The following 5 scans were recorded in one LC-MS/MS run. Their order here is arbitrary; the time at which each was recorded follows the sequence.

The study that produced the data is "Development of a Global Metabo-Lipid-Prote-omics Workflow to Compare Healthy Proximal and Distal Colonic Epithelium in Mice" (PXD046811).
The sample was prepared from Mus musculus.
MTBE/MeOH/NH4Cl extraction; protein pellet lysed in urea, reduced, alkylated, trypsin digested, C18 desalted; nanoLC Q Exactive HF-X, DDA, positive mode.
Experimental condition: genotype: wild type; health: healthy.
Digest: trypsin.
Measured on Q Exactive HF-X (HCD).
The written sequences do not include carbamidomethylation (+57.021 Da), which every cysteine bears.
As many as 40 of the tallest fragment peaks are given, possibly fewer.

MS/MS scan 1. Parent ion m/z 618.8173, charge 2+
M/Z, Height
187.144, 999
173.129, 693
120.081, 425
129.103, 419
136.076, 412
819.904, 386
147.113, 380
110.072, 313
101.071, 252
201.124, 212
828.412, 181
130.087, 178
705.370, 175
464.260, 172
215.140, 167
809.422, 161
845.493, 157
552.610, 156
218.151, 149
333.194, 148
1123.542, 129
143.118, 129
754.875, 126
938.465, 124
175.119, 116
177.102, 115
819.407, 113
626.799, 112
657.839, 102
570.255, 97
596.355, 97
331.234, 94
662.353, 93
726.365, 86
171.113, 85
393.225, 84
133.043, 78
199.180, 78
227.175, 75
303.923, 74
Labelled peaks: 120.081 [F immonium]; 129.103 [y1-H2O]; 147.113 [y1]; 101.071 [Q immonium]; 130.087 [y1-NH3]; 809.422 [y6]; 333.194 [y2]; 1123.542 [y9]; 143.118 [a2]; 938.465 [y7]; 662.353 [y5]; 171.113 [b2]
Rank 1: LGQEFSIEWK, 0.99
Eluted at 84.9 min

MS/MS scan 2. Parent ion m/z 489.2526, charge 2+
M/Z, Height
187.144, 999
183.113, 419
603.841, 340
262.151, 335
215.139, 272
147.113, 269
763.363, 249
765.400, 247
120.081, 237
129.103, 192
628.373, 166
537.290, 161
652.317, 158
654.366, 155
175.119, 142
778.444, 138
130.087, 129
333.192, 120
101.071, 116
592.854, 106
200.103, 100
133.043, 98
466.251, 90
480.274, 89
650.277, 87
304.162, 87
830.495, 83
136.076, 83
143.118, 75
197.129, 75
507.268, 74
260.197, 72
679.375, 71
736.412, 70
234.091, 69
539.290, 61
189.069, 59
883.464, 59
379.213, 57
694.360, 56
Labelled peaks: 187.144 [a2]; 215.139 [b2]; 147.113 [y1]; 763.363 [y6]; 129.103 [y1-H2O]; 130.087 [y1-NH3]; 333.192 [y2]; 650.277 [y5]; 197.129 [b2-H2O]
Rank 1: TILSDDWK, 0.99
Eluted at 67.0 min

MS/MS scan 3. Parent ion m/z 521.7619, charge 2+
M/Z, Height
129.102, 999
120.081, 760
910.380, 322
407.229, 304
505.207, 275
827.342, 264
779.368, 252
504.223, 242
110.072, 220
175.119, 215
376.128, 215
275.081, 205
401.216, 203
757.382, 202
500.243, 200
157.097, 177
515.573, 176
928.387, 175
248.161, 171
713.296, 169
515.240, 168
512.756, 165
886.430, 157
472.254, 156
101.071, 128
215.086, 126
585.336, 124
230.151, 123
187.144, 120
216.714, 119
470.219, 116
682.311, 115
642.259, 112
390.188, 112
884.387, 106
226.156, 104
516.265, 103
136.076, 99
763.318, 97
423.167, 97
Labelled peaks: 129.102 [a2]; 175.119 [y1]; 401.216 [y3]; 757.382 [y7]; 157.097 [b2]; 512.756 [prec-H2O++]; 886.430 [y8]; 472.254 [y4]; 585.336 [y5]
Rank 1: GVEGDLAPER, 0.99
Eluted at 44.0 min

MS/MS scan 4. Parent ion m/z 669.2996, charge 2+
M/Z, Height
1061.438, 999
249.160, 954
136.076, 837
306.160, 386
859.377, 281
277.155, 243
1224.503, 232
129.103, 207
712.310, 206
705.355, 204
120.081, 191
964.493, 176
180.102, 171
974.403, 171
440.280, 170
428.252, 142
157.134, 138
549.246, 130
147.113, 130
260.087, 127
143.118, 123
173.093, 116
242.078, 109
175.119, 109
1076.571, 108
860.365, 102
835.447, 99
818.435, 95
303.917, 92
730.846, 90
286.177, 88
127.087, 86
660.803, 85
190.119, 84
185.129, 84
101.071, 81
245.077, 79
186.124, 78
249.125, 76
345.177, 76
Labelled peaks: 1061.438 [y8]; 249.160 [a2]; 136.076 [Y immonium]; 306.160 [y2]; 859.377 [y6]; 277.155 [b2]; 1224.503 [y9]; 712.310 [y5]; 120.081 [F immonium]; 974.403 [y7]; 549.246 [y4]; 175.119 [y1]; 101.071 [Q immonium]
Rank 1: IYSDFYQDMR, 0.99
Eluted at 72.6 min

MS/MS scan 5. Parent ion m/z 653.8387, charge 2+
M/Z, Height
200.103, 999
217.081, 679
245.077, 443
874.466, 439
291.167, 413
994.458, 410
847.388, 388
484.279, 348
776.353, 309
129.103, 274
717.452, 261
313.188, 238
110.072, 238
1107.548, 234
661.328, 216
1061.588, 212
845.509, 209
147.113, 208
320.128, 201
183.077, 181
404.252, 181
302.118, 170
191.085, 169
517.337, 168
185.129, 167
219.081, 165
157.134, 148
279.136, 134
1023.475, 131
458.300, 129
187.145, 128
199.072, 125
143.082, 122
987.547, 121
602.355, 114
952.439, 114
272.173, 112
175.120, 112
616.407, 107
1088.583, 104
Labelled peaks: 874.466 [y9]; 129.103 [y1-H2O]; 147.113 [y1]; 320.128 [b3]; 302.118 [b3-H2O]; 191.085 [a2]; 219.081 [b2]; 458.300 [y4]; 987.547 [y10]; 602.355 [y6]; 1088.583 [y11]
Rank 1: SMTLGSQGSPITK, 0.99
Eluted at 54.9 min